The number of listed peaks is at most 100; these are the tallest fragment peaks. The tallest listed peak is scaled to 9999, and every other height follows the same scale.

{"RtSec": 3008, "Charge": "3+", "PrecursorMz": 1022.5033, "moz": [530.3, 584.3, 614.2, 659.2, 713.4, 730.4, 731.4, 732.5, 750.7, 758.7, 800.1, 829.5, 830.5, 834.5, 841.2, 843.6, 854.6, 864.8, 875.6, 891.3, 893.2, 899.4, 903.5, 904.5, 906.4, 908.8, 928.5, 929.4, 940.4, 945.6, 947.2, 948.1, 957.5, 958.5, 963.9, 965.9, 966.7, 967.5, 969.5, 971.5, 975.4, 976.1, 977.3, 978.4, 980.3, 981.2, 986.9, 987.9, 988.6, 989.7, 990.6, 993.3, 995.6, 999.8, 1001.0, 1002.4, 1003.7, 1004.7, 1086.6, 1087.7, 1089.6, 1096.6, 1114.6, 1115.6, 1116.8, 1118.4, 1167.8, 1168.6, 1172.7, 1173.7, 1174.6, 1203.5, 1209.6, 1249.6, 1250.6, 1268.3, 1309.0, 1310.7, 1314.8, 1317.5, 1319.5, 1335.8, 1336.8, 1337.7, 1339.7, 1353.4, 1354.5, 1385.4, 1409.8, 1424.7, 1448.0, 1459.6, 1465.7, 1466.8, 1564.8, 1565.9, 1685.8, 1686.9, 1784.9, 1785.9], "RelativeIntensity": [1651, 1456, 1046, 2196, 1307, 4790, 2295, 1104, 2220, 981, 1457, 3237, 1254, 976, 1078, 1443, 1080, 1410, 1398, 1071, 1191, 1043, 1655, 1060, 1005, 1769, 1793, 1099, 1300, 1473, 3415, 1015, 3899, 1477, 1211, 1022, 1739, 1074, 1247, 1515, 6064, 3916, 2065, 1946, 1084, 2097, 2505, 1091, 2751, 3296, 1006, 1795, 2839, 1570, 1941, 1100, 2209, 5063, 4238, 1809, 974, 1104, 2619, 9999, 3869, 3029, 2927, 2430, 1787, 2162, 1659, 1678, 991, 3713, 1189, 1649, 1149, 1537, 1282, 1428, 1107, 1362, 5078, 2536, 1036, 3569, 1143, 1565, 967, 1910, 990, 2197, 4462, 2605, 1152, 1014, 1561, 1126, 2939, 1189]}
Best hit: IGDGQQ(+0.98)RFIVGPC(+57.02)AVESYEQVAEVAAAAK picked at isotope +1
Certainty: medium, 80%
Could also be: IGDGEQRFIVGPC(+57.02)AVESYEQVAEVAAAAK picked at isotope +1, very low, 5%
Annotated peaks for the first candidate: 530.3 (y6) | 713.4 (y8-NH3) | 730.4 (y8) | 731.4 (y8 iso1) | 829.5 (y9) | 830.5 (y9 iso1) | 903.5 (b8) | 904.5 (b8 iso1) | 947.2 (y18^2) | 957.5 (y10) | 958.5 (y10 iso1) | 975.4 (y19^2) | 989.7 (b18^2) | 1086.6 (y11) | 1087.7 (y11 iso1) | 1115.6 (b10) | 1116.8 (b10 iso1) | 1118.4 (b20^2) | 1172.7 (b11) | 1249.6 (y12) | 1250.6 (y12 iso1) | 1268.3 (b23^2) | 1336.8 (y13) | 1337.7 (y13 iso1) | 1353.4 (b25^2) | 1424.7 (b27^2) | 1448.0 (y27^2) | 1465.7 (y14) | 1466.8 (y14 iso1) | 1564.8 (y15) | 1565.9 (y15 iso1)

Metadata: Biological source: Bacillus subtilis subsp. subtilis str. 168. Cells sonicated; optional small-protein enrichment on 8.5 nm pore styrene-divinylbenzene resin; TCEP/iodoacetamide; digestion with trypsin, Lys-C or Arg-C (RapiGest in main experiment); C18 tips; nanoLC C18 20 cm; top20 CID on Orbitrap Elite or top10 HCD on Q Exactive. Sample details: strain: 168 trp+; material: cells (intracellular proteins); extract: Lys-C digest; method: LTQ Orbitrap Elite, CID. Enzyme used for proteolysis: trypsin. Peptide fragmentation: CID. MS2 resolution: low (0.5 m/z tolerance).